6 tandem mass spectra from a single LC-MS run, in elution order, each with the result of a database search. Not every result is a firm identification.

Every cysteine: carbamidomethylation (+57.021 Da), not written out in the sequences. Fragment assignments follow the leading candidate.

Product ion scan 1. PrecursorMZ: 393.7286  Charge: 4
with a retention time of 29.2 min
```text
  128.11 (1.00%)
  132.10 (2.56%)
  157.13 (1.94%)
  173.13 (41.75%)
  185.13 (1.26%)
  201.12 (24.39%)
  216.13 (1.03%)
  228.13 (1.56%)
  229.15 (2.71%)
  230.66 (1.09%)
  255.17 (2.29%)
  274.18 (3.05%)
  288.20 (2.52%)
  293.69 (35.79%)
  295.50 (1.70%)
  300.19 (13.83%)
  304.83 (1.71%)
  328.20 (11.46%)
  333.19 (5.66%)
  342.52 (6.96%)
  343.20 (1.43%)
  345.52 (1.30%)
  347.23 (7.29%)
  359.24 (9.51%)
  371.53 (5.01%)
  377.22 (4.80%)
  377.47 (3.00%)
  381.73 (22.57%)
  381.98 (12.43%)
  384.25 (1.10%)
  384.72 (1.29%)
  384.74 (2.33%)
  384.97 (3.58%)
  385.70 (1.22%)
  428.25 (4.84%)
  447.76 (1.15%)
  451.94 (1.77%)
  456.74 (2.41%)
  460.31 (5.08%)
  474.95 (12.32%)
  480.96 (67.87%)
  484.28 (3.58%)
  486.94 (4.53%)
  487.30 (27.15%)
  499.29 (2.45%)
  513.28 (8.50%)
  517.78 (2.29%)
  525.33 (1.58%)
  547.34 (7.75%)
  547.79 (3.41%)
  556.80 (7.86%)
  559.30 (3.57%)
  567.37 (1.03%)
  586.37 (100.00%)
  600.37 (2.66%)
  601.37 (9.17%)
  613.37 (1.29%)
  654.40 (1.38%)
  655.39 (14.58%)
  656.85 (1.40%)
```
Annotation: y1 = 132.10 | y3 = 347.23 | y4 = 460.31 | y4(2+) = 230.66 | y5 = 547.34 | y5(2+) = 274.18 | y11(2+) = 613.37 | y12(3+) = 451.94 | y13(3+) = 480.96 | b8(2+) = 456.74 | b8(3+) = 304.83 | b9(2+) = 513.28 | b9(3+) = 342.52 | b10(2+) = 556.80 | b10(3+) = 371.53 | b12(2+) = 656.85 | b10-H2O(2+) = 547.79
Suggested sequence: MSKTNRPPLSLSKL (secure)
Elemental formula: C68H122N20O20S

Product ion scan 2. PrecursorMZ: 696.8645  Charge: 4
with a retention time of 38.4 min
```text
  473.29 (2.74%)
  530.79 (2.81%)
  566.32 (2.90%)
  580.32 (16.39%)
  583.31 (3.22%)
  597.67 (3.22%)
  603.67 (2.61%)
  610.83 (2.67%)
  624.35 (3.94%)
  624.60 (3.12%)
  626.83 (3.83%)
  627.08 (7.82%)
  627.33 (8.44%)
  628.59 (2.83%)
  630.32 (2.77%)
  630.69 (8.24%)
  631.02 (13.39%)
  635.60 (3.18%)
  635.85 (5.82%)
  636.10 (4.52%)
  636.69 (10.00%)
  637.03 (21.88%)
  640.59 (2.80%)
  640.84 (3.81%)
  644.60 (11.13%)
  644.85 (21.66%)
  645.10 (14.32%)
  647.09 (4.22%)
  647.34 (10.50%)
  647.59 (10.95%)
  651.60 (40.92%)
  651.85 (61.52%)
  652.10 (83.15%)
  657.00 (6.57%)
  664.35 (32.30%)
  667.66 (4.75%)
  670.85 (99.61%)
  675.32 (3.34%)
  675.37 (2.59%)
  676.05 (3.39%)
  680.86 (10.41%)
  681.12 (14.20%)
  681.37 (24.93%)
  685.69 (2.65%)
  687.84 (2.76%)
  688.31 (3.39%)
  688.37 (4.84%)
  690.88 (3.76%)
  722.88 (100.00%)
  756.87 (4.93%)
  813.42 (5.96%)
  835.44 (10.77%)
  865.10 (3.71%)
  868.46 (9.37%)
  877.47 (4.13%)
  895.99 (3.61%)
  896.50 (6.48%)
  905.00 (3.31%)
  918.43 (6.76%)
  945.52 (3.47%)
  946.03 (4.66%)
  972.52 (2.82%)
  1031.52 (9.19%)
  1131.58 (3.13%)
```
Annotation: y11(2+) = 670.85 | y13(2+) = 756.87 | y14(2+) = 813.42 | y15(2+) = 877.47 | b5 = 675.32 | b8 = 918.43 | b9 = 1031.52 | b10(2+) = 580.32 | b13(2+) = 722.88 | b22(3+) = 835.44 | b23(3+) = 868.46 | prec-CH4SO(4+) = 680.86 | prec-CH4SO(4+) isotope = 681.12 | prec-CH4SO(4+) 2nd isotope = 681.37
Suggested sequence: REM(ox)IESGVIKLGDKRGESKCTLVY (probable)
Elemental formula: C118H202N34O39S2

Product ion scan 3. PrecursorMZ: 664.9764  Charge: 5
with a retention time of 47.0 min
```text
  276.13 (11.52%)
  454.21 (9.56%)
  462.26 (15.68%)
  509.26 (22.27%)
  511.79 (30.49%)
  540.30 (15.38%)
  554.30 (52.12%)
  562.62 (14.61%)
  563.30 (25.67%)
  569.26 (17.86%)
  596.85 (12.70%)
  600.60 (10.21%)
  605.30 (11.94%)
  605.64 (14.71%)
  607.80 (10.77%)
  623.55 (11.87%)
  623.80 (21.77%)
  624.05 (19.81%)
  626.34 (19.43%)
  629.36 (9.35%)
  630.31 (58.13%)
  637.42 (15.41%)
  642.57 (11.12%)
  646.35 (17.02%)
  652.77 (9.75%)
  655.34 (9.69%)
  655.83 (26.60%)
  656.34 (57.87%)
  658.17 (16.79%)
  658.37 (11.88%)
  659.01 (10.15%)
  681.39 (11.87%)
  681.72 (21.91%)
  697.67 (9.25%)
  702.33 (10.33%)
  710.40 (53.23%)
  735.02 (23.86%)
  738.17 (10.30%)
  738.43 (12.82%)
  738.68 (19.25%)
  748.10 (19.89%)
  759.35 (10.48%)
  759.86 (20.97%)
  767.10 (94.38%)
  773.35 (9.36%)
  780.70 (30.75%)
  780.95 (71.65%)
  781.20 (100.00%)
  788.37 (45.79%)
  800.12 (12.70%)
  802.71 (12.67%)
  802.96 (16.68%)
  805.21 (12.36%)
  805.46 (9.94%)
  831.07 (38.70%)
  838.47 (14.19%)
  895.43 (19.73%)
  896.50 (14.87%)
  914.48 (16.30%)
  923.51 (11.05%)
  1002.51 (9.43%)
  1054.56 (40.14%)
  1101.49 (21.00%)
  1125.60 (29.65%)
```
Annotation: y20(3+) = 681.39 | y21(3+) = 710.40 | y22(3+) = 748.10 | y23(3+) = 767.10 | y24(3+) = 800.12 | b9 = 923.51 | b9(2+) = 462.26 | b10(2+) = 511.79 | b11(2+) = 540.30 | b12(2+) = 596.85 | y20(3+) isotope = 681.72
Suggested sequence: NSGLRPAINVGISVSRVGSAAQPKAM(ox)KQVAGKL (uncertain)

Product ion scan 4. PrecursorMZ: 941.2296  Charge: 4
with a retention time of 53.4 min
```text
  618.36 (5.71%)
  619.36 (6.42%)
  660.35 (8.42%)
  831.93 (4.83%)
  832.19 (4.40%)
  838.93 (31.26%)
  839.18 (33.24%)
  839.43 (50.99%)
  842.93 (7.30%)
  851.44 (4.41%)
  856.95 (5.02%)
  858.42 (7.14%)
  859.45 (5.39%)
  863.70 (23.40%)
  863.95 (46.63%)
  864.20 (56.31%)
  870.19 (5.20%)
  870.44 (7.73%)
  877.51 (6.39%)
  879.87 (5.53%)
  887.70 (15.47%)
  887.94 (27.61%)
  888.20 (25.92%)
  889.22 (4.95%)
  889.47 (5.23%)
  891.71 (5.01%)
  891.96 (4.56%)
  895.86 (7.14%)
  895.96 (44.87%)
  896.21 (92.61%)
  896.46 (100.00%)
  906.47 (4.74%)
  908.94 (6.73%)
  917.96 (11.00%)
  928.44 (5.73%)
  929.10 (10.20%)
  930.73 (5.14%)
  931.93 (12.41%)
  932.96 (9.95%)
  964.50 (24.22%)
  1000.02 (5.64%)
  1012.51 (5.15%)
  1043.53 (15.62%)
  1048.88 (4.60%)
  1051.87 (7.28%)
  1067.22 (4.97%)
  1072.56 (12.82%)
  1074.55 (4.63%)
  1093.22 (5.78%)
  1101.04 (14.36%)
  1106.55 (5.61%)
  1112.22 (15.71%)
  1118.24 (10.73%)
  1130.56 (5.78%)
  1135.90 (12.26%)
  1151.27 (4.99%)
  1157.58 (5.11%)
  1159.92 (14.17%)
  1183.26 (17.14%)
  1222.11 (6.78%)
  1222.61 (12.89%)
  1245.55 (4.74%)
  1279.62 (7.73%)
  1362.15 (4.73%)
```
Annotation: y15(2+) = 851.44 | y17(2+) = 964.50 | y18(2+) = 1000.02 | b13 = 1279.62 | b18(2+) = 917.96 | b31(3+) = 1072.56 | b32(3+) = 1118.24 | b33(3+) = 1151.27 | y8-H2O = 928.44 | y15-NH3(2+) = 842.93 | b18-H2O(2+) = 908.94
Suggested sequence: AETGGSTKVVAYDQIDKAPEEKARGITINATHVEY (uncertain)

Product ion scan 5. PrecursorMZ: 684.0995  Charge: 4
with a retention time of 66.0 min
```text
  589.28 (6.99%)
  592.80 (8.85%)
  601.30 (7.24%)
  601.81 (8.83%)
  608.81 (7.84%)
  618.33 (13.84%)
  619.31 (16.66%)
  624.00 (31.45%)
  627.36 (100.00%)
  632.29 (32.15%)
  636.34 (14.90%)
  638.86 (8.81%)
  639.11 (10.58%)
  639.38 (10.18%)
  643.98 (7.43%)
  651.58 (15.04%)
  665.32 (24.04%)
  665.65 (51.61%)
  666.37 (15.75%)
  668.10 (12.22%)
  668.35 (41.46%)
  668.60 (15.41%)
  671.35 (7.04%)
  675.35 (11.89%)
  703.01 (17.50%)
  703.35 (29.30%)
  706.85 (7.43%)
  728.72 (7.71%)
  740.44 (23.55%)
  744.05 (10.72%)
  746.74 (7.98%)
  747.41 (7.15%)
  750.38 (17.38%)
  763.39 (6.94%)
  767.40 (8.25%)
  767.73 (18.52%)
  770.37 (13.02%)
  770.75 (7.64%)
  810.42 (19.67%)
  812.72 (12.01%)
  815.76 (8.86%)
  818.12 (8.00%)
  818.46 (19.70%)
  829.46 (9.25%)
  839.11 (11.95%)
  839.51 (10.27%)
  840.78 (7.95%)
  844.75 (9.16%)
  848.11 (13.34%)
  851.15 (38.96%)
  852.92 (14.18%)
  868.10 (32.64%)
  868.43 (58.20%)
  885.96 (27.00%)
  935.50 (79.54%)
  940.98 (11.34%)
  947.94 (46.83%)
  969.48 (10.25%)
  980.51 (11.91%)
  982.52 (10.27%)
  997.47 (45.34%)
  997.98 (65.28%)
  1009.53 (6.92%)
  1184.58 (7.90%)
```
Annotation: y6 = 627.36 | y7 = 740.44 | y8 = 839.51 | y22(3+) = 839.11 | b13(2+) = 770.37 | b15(3+) = 589.28 | b16(2+) = 947.94 | b16(3+) = 632.29 | b17(2+) = 997.47 | b17(3+) = 665.32 | b18(3+) = 703.01 | b23(3+) = 868.10 | prec-CH4SO(4+) = 668.10 | b17(3+) isotope = 665.65 | b18(3+) isotope = 703.35 | b23(3+) isotope = 868.43 | b17(2+) isotope = 997.98
Suggested sequence: M(ox)AAQDQPHERLVFPEEVLPRGNAL (probable)
Elemental formula: C119H189N35O37S

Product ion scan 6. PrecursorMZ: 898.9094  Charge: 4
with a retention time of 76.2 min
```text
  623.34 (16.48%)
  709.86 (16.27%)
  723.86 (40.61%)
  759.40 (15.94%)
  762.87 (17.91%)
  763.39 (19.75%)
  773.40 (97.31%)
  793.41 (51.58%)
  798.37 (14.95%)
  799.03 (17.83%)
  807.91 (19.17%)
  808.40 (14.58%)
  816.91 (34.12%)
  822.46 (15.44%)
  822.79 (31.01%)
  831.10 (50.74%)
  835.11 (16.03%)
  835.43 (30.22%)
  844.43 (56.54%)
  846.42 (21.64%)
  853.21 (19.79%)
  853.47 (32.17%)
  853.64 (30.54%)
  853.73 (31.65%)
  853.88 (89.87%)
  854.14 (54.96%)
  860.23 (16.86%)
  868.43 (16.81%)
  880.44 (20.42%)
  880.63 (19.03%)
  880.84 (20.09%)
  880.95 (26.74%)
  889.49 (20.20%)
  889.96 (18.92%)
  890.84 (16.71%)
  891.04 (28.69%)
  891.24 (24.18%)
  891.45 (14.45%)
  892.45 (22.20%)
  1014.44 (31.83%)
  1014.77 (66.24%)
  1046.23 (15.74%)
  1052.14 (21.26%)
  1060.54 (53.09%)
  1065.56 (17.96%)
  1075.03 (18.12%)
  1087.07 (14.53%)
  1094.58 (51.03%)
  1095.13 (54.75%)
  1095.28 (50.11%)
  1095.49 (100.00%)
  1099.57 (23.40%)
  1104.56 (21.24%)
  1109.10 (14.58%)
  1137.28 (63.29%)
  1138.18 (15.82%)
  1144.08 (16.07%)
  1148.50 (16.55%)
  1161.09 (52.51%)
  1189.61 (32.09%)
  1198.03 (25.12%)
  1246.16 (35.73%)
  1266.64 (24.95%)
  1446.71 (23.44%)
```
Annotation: nothing assigned
Suggested sequence: no confident match

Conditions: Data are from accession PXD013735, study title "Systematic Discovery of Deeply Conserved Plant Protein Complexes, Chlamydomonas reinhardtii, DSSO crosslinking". The material is from Chlamydomonas reinhardtii. Conditions of this sample: run type: fraction series; strain: UTEX 90; material: whole-cell native extract; treatment: DSSO crosslinking (0.5 mM, 1 hour); extract: size exclusion chromatography fraction of native extract; fraction: SEC fraction 6. Digestion protease: chymotrypsin. For these measurements the instrument was Orbitrap Fusion Lumos and fragmentation was done by CID.